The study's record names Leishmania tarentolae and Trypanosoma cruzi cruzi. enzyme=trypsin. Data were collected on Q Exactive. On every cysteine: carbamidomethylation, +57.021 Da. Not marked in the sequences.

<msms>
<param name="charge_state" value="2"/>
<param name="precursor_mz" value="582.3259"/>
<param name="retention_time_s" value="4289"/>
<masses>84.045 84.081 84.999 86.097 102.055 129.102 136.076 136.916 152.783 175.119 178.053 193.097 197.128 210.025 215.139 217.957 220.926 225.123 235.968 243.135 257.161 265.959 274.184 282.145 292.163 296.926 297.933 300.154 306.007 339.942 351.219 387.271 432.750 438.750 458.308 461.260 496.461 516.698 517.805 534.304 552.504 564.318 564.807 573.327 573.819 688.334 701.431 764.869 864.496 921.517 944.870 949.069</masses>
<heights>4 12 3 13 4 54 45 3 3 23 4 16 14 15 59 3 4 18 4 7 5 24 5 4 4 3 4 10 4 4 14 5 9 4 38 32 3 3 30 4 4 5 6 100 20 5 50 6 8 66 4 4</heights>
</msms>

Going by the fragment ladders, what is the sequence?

In neutral form, the 2+ precursor at m/z 582.3259 has a mass of 1162.637 Da.

The y ions, taken from the C-terminus, build up from water plus a proton (19.018):
y1 175.119: +156.101 = R
y2 274.184: +99.065 = V
y3 387.271: +113.087 = L/I
y4 458.308: +71.037 = A
y5 573.327: +115.019 = D
y6 701.431: +128.104 = K
y7 864.496: +163.065 = Y
y8 921.517: +57.021 = G
End of the y ladder to MH+: 242.13 = a gap, perhaps E + L/I, or K + N

b ions read from the N-terminal end; the starting point is a proton (1.007):
b2 243.135: +242.128 = a gap, perhaps E + L/I, or K + N
b3 300.154: +57.019 = G

Sequence with mass gaps: {242.128}GYKDALVR. Any L could be I.

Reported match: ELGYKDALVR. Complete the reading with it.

- EL: calculated 242.127, observed 242.128
The whole peptide comes to 1162.635 Da, against 1162.637 measured.

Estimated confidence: confident
Identified fragments:
y(1) +R: 175.119
y(2) +V: 274.184
y(3) +L: 387.271
y(4) +A: 458.308
y(5) +D: 573.327
y(6) +K: 701.431
y(6)^2: 351.219
y(7) +Y: 864.496
y(7)^2: 432.750
y(8) +G: 921.517
y(8)^2: 461.260
y(9)^2 +L: 517.805
b(2) +EL: 243.135
b(3) +G: 300.154
y(2)-NH3: 257.161
b(2)-H2O: 225.123
b(3)-H2O: 282.145
b(6)-H2O: 688.334
a(1): 102.055
a(2): 215.139
internal YK: 292.163
imm(E-H2O): 84.045
imm(K-NH3): 84.081
imm(L/I): 86.097
imm(Y): 136.076